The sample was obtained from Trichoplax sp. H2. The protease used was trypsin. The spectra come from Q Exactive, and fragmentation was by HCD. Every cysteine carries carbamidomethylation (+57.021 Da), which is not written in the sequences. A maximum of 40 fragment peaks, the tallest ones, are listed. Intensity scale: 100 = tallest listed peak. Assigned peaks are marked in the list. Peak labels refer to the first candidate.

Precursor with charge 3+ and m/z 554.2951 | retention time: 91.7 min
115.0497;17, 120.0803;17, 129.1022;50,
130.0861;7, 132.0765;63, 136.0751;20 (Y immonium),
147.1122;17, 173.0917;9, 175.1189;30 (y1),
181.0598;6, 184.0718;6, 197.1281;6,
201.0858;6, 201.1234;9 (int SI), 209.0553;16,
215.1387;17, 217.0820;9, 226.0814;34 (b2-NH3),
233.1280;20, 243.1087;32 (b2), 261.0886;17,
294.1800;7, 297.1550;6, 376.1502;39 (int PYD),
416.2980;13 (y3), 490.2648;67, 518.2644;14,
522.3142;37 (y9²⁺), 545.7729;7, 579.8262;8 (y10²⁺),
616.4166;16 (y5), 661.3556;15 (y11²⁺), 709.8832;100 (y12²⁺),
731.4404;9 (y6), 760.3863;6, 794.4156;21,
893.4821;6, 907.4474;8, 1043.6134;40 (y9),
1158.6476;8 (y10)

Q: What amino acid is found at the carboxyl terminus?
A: Arginine (R).

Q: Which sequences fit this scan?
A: NQPYDPSKDSILKR
Match confidence: 99%

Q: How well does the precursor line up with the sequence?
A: Calculated m/z 554.2933 implies an error of +3.3 ppm.

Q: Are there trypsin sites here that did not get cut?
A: missed=2; after K8 and K13.